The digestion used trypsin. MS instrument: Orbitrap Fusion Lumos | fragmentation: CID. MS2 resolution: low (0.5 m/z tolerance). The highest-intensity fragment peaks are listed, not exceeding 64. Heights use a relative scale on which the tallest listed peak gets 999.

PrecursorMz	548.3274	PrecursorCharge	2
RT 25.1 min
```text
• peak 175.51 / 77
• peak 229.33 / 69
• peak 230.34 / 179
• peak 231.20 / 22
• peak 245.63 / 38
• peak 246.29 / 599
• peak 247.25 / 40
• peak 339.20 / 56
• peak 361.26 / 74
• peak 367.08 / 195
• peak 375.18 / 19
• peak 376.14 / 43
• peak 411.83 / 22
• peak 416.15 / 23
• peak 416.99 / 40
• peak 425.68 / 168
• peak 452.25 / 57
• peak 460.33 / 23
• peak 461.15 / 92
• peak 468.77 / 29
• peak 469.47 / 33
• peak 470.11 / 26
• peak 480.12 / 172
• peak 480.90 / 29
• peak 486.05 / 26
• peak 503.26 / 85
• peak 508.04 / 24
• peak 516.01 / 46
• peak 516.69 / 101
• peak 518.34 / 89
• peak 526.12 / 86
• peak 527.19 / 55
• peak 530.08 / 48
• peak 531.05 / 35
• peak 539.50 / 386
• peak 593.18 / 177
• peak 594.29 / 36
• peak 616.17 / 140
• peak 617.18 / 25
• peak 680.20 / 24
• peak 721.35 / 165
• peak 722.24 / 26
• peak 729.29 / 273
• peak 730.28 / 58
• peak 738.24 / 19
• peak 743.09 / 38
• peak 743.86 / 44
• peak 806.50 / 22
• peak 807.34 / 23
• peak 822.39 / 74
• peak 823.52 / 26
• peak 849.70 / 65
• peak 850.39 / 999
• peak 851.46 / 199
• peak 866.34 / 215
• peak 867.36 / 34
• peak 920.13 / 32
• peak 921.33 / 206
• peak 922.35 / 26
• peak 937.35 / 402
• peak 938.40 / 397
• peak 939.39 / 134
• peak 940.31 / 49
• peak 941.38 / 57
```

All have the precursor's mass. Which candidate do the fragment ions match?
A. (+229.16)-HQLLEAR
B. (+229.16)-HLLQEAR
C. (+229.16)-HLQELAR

Option: B; peptide: (+229.16)-HLLQEAR. Matched b and y fragment ions: 11 for A, 15 for B and 10 for C.

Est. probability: 0.99
Fragment annotation:
246.29,y2
339.20,a1
367.08,b1
375.18,y3
425.68,b5++
452.25,a2
461.15,b6++
480.12,b2
486.05,y4-NH3
503.26,y4
539.50,precursor-H2O++
593.18,b3
594.29,b3 M+1
616.17,y5
617.18,y5 M+1
721.35,b4
722.24,b4 M+1
729.29,y6
730.28,y6 M+1
822.39,a5
850.39,b5
851.46,b5 M+1
921.33,b6
922.35,b6 M+1